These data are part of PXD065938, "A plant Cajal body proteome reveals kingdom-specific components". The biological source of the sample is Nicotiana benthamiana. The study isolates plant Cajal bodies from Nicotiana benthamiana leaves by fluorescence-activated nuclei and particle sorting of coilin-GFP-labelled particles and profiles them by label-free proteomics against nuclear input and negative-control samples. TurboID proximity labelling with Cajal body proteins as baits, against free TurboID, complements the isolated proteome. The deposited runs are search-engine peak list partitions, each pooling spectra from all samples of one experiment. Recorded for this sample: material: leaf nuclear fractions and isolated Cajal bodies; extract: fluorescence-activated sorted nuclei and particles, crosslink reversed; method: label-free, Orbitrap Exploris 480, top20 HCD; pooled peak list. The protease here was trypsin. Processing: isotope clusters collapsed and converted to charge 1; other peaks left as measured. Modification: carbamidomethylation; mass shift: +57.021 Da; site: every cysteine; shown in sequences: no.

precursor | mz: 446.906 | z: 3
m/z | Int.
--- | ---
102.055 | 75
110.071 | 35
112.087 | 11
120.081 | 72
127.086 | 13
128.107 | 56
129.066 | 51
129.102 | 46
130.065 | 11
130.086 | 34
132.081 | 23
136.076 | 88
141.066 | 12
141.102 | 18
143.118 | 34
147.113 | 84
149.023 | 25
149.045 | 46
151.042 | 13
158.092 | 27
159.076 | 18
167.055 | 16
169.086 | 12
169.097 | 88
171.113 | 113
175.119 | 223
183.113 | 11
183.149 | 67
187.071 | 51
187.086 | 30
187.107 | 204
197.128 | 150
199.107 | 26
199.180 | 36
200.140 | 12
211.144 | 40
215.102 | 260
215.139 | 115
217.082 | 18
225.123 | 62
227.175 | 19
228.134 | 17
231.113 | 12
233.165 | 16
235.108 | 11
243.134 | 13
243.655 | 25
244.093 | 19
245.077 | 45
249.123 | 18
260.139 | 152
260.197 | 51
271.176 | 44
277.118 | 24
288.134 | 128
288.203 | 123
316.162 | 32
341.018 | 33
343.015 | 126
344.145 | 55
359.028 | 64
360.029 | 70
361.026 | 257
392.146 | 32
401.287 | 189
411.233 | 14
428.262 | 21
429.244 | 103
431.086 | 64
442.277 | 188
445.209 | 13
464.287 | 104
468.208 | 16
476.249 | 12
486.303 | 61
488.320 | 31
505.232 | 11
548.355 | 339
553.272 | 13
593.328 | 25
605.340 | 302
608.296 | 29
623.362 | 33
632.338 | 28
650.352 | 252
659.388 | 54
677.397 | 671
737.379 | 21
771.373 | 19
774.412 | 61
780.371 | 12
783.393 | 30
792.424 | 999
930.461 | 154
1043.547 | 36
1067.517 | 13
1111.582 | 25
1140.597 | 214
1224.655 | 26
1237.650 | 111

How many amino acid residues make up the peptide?
Its length is 11 residues.

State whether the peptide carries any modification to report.
None to report.

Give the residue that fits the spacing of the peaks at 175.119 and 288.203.
Gap 113.084: leucine or isoleucine (L/I), residue mass 113.084.

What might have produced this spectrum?
TPPIFCHPTLR
Estimated confidence: very strong, 99%

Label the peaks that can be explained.
110.071 imm(H); 112.087 imm(R-17); 120.081 imm(F); 158.092 y1-17; 171.113 a2; 175.119 y1; 199.107 b2; 243.655 y4(2+); 271.176 y2-17; 288.203 y2; 486.303 y4; 623.362 y5; 783.393 y6; 930.461 y7; 1043.547 y8; 1140.597 y9; 1237.650 y10

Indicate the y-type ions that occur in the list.
y1, y2, y4, y5, y6, y7, y8, y9 and y10.

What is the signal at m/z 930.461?
The identity of the m/z 930.461 peak is y7: the last 7 residues (FCHPTLR), charge 1+.

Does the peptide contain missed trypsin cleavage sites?
No site was missed.

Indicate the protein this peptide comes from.
Nuclear pore complex protein Nup188b (NbNup188b, W6JJ93), residues 1746 to 1756.